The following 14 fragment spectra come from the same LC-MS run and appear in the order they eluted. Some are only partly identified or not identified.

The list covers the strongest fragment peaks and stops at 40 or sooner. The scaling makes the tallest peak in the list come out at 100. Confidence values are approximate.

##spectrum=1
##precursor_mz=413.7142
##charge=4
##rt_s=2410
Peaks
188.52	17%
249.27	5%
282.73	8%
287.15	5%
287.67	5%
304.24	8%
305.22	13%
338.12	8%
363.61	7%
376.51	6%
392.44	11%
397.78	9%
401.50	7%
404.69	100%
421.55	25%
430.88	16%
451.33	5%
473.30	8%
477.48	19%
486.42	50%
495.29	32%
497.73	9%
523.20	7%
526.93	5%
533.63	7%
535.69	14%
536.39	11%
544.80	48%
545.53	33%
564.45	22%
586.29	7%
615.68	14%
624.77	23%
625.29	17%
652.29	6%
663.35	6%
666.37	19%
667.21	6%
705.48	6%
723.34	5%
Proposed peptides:
  [TMTpro]-VC[Carbamidomethyl]VEHHTFYR (prob. 0.99)
Modified residues: a TMTpro tag on the N-terminus and carbamidomethylation on C2; Elemental formula: C68[13C]7H111N19[15N]2O19S; Theoretical neutral mass: 1650.8261 Da; Precursor mass error: +0.9 ppm; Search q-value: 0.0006; Source protein: Band 4.1-like protein 2 (Epb41l2, O70318); Residues whose order the peaks leave open: T7-F8, Y9-R10
Fragment annotation:
- y7-H2O(2+), 486.42
- y8(2+), 544.80
- y7(2+), 495.29
- y9(2+), 624.77
- b2, 564.45
- y6(2+), 430.88
- y2, 338.12
- y4, 586.29
- a1, 376.51
- b3, 663.35
- y5-H2O, 705.48
- y5, 723.34

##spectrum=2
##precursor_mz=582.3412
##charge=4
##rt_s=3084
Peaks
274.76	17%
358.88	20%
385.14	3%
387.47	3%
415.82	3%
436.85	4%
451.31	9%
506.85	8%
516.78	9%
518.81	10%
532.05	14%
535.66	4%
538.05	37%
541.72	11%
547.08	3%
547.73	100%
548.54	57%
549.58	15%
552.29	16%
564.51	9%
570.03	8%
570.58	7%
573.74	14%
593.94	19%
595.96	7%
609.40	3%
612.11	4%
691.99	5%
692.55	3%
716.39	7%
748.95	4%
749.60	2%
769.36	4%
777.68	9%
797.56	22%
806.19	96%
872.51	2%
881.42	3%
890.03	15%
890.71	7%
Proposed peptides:
  [TMTpro]-K[TMTpro]VGTEVC[Carbamidomethyl]NGGPAPK[TMTpro] (prob. 0.99)
Modified residues: a TMTpro tag on the N-terminus, a TMTpro tag on K1, carbamidomethylation on C7 and a TMTpro tag on K14; Elemental formula: C83[13C]21H175N21[15N]6O29S; Theoretical neutral mass: 2325.3296 Da; Precursor mass error: +2.6 ppm; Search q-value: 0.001; Source protein: Rod cGMP-specific 3',5'-cyclic phosphodiesterase subunit beta (Pde6b, P23440); Residues whose order the peaks leave open: K1-V6, P11-A12
Fragment annotation:
- b10(2+), 806.19
- y4(2+), 358.88
- y2(2+), 274.76
- b12(2+), 890.03
- b9(2+), 777.68
- y1, 451.31
- y4, 716.39
- b7(2+), 691.99
- b6(2+), 612.11
- b8(2+), 748.95
- y6(2+), 415.82
- y5(2+), 387.47

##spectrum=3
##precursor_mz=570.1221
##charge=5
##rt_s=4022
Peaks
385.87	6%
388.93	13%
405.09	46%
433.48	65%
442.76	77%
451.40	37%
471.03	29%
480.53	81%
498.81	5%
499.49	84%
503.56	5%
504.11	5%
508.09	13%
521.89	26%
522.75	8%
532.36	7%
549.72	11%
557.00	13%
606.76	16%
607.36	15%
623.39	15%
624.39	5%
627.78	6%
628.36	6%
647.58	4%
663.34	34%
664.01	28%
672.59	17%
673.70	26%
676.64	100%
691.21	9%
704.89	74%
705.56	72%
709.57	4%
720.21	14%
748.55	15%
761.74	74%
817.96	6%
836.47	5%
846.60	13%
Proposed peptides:
  [TMTpro]-RAEDEHLGILGPPIHANVGDK[TMTpro] (prob. 0.99)
Modified residues: a TMTpro tag on the N-terminus and a TMTpro tag on K21; Elemental formula: C113[13C]14H206N32[15N]4O37; Theoretical neutral mass: 2845.5696 Da; Precursor mass error: +1.6 ppm; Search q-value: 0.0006; Source protein: Ceruloplasmin (Cp, Q61147); Residues whose order the peaks leave open: R1-A2, E3-D4, E5-H6, P13-A16, N17-V18, G19-D20
Fragment annotation:
- y10(2+), 676.64
- b11(3+), 499.49
- b10(3+), 480.53
- y12(2+), 761.74
- y11(2+), 704.89
- a1 or y1-H2O, 433.48
- y1, 451.40
- b9(2+), 663.34
- b6(2+), 521.89
- b8(2+), 606.76
- b11(2+), 748.55
- y3, 623.39
- b10(2+), 720.21
- y12(3+), 508.09
- y14(2+), 846.60
- b4(2+), 388.93
- y17(3+), 691.21
- b2, 532.36
- y13(2+), 817.96
- y9(2+), 627.78
- y5, 836.47
- y3+i, 624.39

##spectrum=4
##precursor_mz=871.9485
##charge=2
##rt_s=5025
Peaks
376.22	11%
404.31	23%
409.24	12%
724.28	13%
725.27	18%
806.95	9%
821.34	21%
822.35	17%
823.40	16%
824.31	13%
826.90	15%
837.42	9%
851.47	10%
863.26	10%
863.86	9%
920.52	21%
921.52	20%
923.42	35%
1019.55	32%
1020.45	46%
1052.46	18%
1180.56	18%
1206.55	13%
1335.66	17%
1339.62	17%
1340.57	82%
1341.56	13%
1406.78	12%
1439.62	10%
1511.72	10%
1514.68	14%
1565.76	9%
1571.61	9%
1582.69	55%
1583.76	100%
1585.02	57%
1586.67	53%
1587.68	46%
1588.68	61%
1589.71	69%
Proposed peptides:
  [TMTpro]-VC[Carbamidomethyl]QEVVWEAYR (prob. 0.90)
Modified residues: a TMTpro tag on the N-terminus and carbamidomethylation on C2; Elemental formula: C72[13C]7H120N18[15N]2O22S; Theoretical neutral mass: 1741.8782 Da; Precursor mass error: +2.4 ppm; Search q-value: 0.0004; Source protein: Interphotoreceptor matrix proteoglycan 1 (Impg1, Q8R1W8); Residues whose order the peaks leave open: C2-E4, W7-E8, A9-R11
Fragment annotation:
- b6, 1019.55
- b1, 404.31
- b5, 920.52
- b4, 821.34
- y10, 1339.62
- y6, 823.40
- y5, 724.28
- y3, 409.24
- a1, 376.22
- p-H2O(2+), 863.26

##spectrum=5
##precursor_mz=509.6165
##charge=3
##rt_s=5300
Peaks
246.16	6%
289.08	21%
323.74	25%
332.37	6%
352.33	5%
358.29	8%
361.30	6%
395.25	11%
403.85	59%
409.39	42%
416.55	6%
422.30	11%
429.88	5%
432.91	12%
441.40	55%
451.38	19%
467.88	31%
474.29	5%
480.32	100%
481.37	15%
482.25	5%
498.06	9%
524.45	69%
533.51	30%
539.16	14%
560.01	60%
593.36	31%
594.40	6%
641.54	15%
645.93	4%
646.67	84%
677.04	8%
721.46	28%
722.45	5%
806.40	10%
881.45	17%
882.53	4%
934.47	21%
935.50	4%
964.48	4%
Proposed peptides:
  [TMTpro]-DIIC[Carbamidomethyl]QIAYAR (prob. 0.99)
Modified residues: a TMTpro tag on the N-terminus and carbamidomethylation on C4; Elemental formula: C61[13C]7H112N16[15N]2O19S; Theoretical neutral mass: 1525.8247 Da; Precursor mass error: +1.9 ppm; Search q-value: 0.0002; Source protein: Large ribosomal subunit protein uL18 (Rpl5, P47962); Residues whose order the peaks leave open: D1-I2
Fragment annotation:
- y4, 480.32
- b3, 646.67
- b6(2+), 524.45
- b7(2+), 560.01
- b4(2+), 403.85
- y7(2+), 441.40
- y3, 409.39
- y5, 593.36
- b5(2+), 467.88
- b2, 533.51
- y6, 721.46
- b3(2+), 323.74
- b5, 934.47
- y7, 881.45
- b8(2+), 641.54
- y4+i, 481.37
- b4, 806.40
- y8(2+), 498.06
- b9(2+), 677.04
- y2, 246.16
- y6(2+), 361.30
- y5+i, 594.40
- y6+i, 722.45
- b5+i, 935.50
- y7+i, 882.53

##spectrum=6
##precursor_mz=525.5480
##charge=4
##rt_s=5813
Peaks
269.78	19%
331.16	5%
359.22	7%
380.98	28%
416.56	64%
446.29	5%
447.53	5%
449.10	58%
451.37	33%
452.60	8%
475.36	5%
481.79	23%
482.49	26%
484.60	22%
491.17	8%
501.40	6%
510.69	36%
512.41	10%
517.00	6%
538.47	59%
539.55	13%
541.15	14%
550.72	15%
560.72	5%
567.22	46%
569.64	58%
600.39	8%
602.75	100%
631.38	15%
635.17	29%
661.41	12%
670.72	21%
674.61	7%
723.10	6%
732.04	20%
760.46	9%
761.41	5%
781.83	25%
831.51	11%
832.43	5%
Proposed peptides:
  [TMTpro]-ADIGVAMGIAGSDVSK[TMTpro] (prob. 0.99)
Modified residues: a TMTpro tag on the N-terminus and a TMTpro tag on K16; Elemental formula: C78[13C]14H157N19[15N]4O29S; Theoretical neutral mass: 2098.1589 Da; Precursor mass error: +1.9 ppm; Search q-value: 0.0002; Source protein: Sodium/potassium-transporting ATPase subunit alpha-3 (Atp1a3, Q6PIC6); Residues whose order the peaks leave open: A1-D2, I3-G4, G11-S12
Fragment annotation:
- b10(2+), 602.75
- y2, 538.47
- y9(2+), 569.64
- b9(2+), 567.22
- b8(2+), 510.69
- y1, 451.37
- y10(2+), 635.17
- b5(2+), 380.98
- b14(2+), 781.83
- b7(2+), 481.79
- y11(2+), 670.72
- b13(2+), 732.04
- y2(2+), 269.78
- y8(2+), 541.15
- y2+i, 539.55
- b4, 661.41
- b6, 831.51
- b5, 760.46
- b2, 491.17
- b12(2+), 674.61
- b13-H2O(2+), 723.10
- b8-H2O(2+), 501.40
- b5+i, 761.41
- b6+i, 832.43

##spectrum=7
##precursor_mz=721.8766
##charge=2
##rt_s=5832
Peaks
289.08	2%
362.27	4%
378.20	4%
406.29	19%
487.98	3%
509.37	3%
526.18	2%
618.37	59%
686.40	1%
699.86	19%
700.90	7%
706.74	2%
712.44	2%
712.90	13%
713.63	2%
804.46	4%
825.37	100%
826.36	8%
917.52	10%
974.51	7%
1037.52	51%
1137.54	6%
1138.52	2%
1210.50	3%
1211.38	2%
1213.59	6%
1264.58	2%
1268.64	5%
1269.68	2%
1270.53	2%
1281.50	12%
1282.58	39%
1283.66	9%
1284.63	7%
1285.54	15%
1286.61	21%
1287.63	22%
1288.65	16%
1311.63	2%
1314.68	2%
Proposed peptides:
  [TMTpro]-TPDWLGYMR (prob. 0.99)
Modified residues: a TMTpro tag on the N-terminus; Elemental formula: C60[13C]7H100N14[15N]2O17S; Theoretical neutral mass: 1441.7349 Da; Precursor mass error: +2.6 ppm; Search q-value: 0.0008; Residues whose order the peaks leave open: P2-D3
Fragment annotation:
- y6, 825.37
- b3, 618.37
- y8, 1037.52
- b1, 406.29
- p-H2O(2+), 712.90
- b5, 917.52
- y6+i, 826.36
- b6, 974.51
- b7, 1137.54
- b8, 1268.64
- b4, 804.46
- a1, 378.20
- y4-NH3, 509.37
- y2-NH3, 289.08
- b8+i, 1269.68
- b7+i, 1138.52

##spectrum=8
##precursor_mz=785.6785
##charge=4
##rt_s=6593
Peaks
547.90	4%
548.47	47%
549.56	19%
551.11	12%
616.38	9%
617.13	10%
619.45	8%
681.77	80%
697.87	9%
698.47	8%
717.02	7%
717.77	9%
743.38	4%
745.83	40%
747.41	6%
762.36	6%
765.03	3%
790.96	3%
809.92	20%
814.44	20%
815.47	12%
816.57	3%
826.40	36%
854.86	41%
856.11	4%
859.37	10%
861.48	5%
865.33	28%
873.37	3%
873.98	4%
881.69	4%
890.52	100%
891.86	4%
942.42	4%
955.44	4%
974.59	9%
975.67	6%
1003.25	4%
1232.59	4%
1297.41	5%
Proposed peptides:
  [TMTpro]-VC[Carbamidomethyl]SPIISGLYQGAGAPGAGGFGAQAPK[TMTpro] (prob. 0.90)
Modified residues: a TMTpro tag on the N-terminus, carbamidomethylation on C2 and a TMTpro tag on K27; Elemental formula: C128[13C]14H225N33[15N]4O40S; Theoretical neutral mass: 3138.6781 Da; Precursor mass error: +2.2 ppm; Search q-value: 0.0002; Residues whose order the peaks leave open: V1-I5, S7-L9, G12-A13, P16-A23, P26-K27
Fragment annotation:
- y12(2+), 681.77
- y2, 548.47
- b14(2+), 854.86
- y14(2+), 745.83
- b13(2+), 826.40
- y16(2+), 809.92
- y2+i, 549.56
- b9(2+), 616.38
- b6, 974.59
- b10(2+), 697.87
- y3, 619.45
- y13(2+), 717.02
- b6+i, 975.67
- y4, 747.41
- b5, 861.48
- y17(2+), 873.37

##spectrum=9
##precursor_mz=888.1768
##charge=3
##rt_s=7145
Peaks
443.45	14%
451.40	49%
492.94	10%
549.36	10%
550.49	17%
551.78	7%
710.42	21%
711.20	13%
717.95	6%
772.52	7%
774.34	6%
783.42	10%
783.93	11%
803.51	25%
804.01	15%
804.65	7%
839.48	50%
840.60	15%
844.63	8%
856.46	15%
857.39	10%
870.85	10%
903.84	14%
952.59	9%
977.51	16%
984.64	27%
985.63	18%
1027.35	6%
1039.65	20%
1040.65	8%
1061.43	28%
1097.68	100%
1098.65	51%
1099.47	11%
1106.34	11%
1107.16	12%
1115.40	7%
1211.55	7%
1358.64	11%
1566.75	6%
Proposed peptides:
  [TMTpro]-AAGPGNLVLPGSLTASLEC[Carbamidomethyl]VK[TMTpro] (prob. 0.99)
Modified residues: a TMTpro tag on the N-terminus, carbamidomethylation on C19 and a TMTpro tag on K21; Elemental formula: C105[13C]14H202N26[15N]4O35S; Theoretical neutral mass: 2661.5021 Da; Precursor mass error: +2.4 ppm; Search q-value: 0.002; Source protein: APC membrane recruitment protein 2 (Amer2, Q8CCJ4); Residues whose order the peaks leave open: A1-N6, P10-L13, T14-A15
Fragment annotation:
- b9, 1097.68
- b9+i, 1098.65
- y4, 839.48
- y1, 451.40
- b8, 984.64
- b15-H2O(2+), 803.51
- y3, 710.42
- y6, 1039.65
- b8+i, 985.63
- y2, 550.49
- b18(2+), 977.51
- b16(2+), 856.46
- y4+i, 840.60
- b7(2+), 443.45
- b17-H2O(2+), 903.84
- y12(2+), 783.93
- b8(2+), 492.94
- b9(2+), 549.36
- y5, 952.59
- y6+i, 1040.65
- y8, 1211.55
- b6, 772.52
- y12-H2O(2+), 774.34

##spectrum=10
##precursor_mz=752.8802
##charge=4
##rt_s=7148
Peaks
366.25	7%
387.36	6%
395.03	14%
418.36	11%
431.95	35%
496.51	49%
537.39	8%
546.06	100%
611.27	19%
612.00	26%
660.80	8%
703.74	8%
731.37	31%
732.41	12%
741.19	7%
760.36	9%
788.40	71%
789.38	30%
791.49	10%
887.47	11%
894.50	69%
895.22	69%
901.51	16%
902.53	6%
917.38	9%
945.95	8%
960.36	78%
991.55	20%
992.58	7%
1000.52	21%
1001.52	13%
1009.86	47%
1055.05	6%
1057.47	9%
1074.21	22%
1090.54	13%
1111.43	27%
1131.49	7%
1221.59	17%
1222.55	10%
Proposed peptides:
  [TMTpro]-ITGTNAEVMPAQWEFQIGPC[Carbamidomethyl]EGIR (prob. 0.90)
Modified residues: a TMTpro tag on the N-terminus and carbamidomethylation on C20; Elemental formula: C126[13C]7H207N33[15N]2O40S2; Theoretical neutral mass: 3007.4857 Da; Precursor mass error: +2.0 ppm; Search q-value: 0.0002; Source protein: Glutamine synthetase (Glul, P15105); Residues whose order the peaks leave open: T2-N5, P10-E14, F15-Q16, P19-R24
Fragment annotation:
- b8(2+), 546.06
- y16(2+), 960.36
- y7, 788.40
- y15(2+), 894.50
- b7(2+), 496.51
- y17(2+), 1009.86
- b6(2+), 431.95
- y6, 731.37
- y7+i, 789.38
- b17(2+), 1111.43
- y18(2+), 1074.21
- y17-H2O(2+), 1000.52
- b7, 991.55
- b9, 1221.59
- y8, 901.51
- b8, 1090.54
- y6+i, 732.41
- b1, 418.36
- b9+i, 1222.55
- b5, 791.49
- b14(2+), 917.38
- b7+i, 992.58
- y6(2+), 366.25
- y8+i, 902.53

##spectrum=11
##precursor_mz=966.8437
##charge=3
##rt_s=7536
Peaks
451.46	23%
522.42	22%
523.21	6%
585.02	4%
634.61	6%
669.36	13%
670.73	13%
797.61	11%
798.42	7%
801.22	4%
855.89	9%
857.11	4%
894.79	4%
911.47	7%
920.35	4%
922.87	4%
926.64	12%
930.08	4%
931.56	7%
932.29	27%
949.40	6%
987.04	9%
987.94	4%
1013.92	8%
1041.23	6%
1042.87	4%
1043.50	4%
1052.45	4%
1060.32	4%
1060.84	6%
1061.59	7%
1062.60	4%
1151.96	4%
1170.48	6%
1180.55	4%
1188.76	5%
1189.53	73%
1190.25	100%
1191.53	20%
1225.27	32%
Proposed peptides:
  [TMTpro]-IDTPSLEEPSDLEELEQFAK[TMTpro] (prob. 0.99)
Modified residues: a TMTpro tag on the N-terminus and a TMTpro tag on K20; Elemental formula: C116[13C]14H206N24[15N]4O45; Theoretical neutral mass: 2897.5043 Da; Precursor mass error: +1.7 ppm; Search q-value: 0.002; Source protein: POU domain, class 2, transcription factor 1 (Pou2f1, P25425); Residues whose order the peaks leave open: I1-T3, P4-S5, P9-E13, E14-L15
Fragment annotation:
- b18(2+) or b8, 1189.53
- y1, 451.46
- y2, 522.42
- y3, 669.36
- y5, 926.64
- y4, 797.61
- y12(2+), 855.89
- b15(2+), 987.04
- b6, 931.56
- y4+i, 798.42
- y15(2+), 1041.23
- b3, 634.61
- b7, 1060.84
- y13(2+), 920.35
- y7(2+), 585.02

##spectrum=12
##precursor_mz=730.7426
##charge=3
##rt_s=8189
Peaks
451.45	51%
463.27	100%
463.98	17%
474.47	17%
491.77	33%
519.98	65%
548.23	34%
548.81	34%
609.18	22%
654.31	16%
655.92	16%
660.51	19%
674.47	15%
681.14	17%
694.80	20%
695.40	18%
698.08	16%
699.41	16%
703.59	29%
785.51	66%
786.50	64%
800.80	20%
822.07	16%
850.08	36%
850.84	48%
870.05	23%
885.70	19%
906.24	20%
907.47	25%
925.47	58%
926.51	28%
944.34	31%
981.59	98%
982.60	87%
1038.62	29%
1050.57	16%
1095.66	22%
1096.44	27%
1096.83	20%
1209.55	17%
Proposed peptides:
  [TMTpro]-LEC[Carbamidomethyl]FALGNPVPTILWR (prob. 0.90)
Modified residues: a TMTpro tag on the N-terminus and carbamidomethylation on C3; Elemental formula: C96[13C]7H161N23[15N]2O25S; Theoretical neutral mass: 2189.1992 Da; Precursor mass error: +3.1 ppm; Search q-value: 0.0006; Source protein: Contactin-4 (Cntn4, Q69Z26); Residues whose order the peaks leave open: L1-A5, P11-R16
Fragment annotation:
- y8, 981.59
- y6, 785.51
- b6(2+), 519.98
- b5, 925.47
- b13-H2O(2+), 850.08
- y9(2+), 548.23
- y8(2+), 491.77
- b10(2+), 703.59
- b6, 1038.62
- b5+i, 926.51
- b5-H2O, 907.47
- b7 or y9, 1095.66
- b8, 1209.55
- b9(2+), 654.31

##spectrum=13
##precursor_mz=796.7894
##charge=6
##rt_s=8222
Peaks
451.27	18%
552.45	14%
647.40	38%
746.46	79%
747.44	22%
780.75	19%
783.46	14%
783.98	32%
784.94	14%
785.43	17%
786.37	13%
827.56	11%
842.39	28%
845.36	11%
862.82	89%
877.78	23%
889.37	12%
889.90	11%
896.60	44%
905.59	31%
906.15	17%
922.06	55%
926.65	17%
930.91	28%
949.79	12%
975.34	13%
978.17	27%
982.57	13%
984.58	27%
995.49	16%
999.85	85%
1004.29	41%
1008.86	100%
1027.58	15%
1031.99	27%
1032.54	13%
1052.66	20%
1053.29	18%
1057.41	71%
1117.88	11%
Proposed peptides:
  [TMTpro]-QVDVPTLTGAFGILASHVPTLQVLRPGLVVVHTEDGTTTK[TMTpro] (prob. 0.60)
  another sequence or form (prob. 0.40)
Fragment annotation:
- b4, 746.46
- b7, 1057.41
- b3, 647.40
- b4+i, 747.44
- y1, 451.27
- y6, 926.65
- y2, 552.45
- y22(3+), 889.37

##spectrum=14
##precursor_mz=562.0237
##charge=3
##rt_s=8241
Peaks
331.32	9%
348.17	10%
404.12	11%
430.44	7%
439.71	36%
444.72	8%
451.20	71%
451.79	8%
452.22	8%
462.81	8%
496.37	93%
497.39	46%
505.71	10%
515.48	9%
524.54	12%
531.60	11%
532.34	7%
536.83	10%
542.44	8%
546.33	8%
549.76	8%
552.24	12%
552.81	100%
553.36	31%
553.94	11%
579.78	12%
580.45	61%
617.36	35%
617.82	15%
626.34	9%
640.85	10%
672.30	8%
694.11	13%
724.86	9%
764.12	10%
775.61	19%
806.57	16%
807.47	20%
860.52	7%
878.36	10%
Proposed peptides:
  [TMTpro]-EFLIALLEK[TMTpro] (prob. 0.99)
Modified residues: a TMTpro tag on the N-terminus and a TMTpro tag on K9; Elemental formula: C68[13C]14H136N12[15N]4O20; Theoretical neutral mass: 1683.0468 Da; Precursor mass error: +1.5 ppm; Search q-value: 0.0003; Source protein: DnaJ heat shock protein family (Hsp40) member C13 (Dnajc13, D4AFX7); Residues whose order the peaks leave open: none
Fragment annotation:
- y1, 451.20
- y2, 580.45
- b5(2+) or y5(2+), 439.71
- b8(2+), 617.36
- b4, 807.47
- y4, 806.57
- y7(2+), 552.24
- b4(2+) or y4(2+), 404.12
- b5, 878.36
- y8(2+), 626.34

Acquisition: Biological source: Mus musculus. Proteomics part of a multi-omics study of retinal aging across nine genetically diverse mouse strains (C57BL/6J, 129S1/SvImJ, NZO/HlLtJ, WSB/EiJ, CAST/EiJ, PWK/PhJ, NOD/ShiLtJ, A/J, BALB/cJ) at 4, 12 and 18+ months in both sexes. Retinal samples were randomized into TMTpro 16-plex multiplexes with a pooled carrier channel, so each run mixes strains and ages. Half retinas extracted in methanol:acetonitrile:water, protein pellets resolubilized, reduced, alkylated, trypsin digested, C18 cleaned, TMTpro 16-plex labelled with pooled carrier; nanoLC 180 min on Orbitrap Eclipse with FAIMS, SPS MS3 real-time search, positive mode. The sample: material: retina; mixed conditions: nine mouse strains at 4, 12 and 18 months, both sexes, plus pooled carrier channel. Enzyme: trypsin. Instrument used: Orbitrap Eclipse. Fragmentation used: CID. Fragment m/z values are accurate only to about 0.5.